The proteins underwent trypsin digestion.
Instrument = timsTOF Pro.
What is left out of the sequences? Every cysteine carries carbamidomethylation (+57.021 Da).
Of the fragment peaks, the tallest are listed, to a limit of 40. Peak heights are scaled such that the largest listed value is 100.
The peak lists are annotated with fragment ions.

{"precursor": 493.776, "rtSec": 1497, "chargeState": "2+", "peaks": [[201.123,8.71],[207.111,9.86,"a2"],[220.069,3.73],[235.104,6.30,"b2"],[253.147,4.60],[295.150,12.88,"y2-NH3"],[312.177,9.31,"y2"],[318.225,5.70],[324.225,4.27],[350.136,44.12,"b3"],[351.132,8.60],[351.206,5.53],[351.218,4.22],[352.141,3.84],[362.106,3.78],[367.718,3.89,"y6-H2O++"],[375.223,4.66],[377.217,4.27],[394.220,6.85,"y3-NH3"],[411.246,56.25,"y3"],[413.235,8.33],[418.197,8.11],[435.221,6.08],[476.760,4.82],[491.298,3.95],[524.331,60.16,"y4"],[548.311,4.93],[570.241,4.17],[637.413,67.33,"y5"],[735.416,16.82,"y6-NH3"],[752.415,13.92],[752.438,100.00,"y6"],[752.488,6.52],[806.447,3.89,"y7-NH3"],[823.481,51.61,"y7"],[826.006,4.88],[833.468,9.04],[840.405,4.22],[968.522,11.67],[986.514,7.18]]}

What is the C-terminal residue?
The residue is arginine (R).

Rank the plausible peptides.
YADLIVHR, probability 99%

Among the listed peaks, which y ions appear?
y2, y3, y4, y5, y6 and y7.